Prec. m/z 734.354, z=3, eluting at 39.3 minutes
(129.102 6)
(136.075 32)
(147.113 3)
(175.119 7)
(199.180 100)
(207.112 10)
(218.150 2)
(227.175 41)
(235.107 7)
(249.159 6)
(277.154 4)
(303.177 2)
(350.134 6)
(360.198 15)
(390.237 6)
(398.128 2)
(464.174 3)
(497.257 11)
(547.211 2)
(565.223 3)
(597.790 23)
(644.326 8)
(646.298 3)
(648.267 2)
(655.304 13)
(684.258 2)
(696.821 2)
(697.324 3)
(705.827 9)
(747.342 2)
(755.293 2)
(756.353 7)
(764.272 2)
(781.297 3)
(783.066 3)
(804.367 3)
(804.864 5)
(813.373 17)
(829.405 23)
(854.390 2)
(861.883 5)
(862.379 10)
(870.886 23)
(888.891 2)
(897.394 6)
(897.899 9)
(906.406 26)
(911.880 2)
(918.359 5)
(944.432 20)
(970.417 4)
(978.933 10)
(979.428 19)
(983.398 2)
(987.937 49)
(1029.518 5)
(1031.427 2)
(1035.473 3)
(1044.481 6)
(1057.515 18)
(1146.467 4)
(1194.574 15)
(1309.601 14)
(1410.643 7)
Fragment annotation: {"immonium Y": 136.075, "y1": 175.119, "a2": 199.180, "int. YA-CO": 207.112, "b2": 227.175, "int. YA": 235.107, "int. IY-CO": 249.159, "int. IY": 277.154, "y2": 303.177, "int. YAD": 350.134, "y3": 360.198, "b3": 390.237, "int. YADN": 464.174, "y4": 497.257, "y10^2+": 597.790, "y5": 644.326, "y11-H2O^2+": 646.298, "y11^2+": 655.304, "y12-H2O^2+": 696.821, "y12-H2O^2+ isotope": 697.324, "y12^2+": 705.827, "y13-H2O^2+": 747.342, "y13^2+": 756.353, "y14-H2O^2+": 804.367, "y14-NH3^2+": 804.864, "y14^2+": 813.373, "y7": 829.405, "y15-H2O^2+": 861.883, "y15-NH3^2+": 862.379, "y15^2+": 870.886, "y16-H2O^2+": 897.394, "y16-NH3^2+": 897.899, "y16^2+": 906.406, "y8": 944.432, "y17-H2O^2+": 978.933, "y17-NH3^2+": 979.428, "y17^2+": 987.937, "y18-H2O^2+": 1035.473, "y18^2+": 1044.481, "y9": 1057.515, "y10": 1194.574, "y11": 1309.601, "y12": 1410.643}
Possible sequences:
1) IIYADNTTN(deam)HLDGQFHGQR (prob. 0.99)
Formula: C95H141N29O32 | Calculated mass: 2200.0297 Da | Share of listed intensity explained: 91% | Bonds covered: 17 of 18 | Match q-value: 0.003

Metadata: For digestion, trypsin was used. The experiment used HCD for fragmentation.